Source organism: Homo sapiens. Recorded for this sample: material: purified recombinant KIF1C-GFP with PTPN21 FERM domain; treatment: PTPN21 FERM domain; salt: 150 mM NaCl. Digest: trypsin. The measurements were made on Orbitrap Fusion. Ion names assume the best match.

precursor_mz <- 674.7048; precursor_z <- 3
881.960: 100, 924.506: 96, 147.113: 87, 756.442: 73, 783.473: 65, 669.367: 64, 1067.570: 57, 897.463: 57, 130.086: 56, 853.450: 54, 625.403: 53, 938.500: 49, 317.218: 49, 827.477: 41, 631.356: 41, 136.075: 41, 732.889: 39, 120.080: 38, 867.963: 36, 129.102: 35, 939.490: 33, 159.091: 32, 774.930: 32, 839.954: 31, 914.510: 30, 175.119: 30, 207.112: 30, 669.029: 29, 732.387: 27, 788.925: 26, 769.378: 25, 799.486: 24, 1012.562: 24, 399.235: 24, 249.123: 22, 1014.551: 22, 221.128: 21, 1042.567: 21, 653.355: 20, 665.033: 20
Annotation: nothing assigned
Call: unassigned
Precursor neutral mass: 2021.093 Da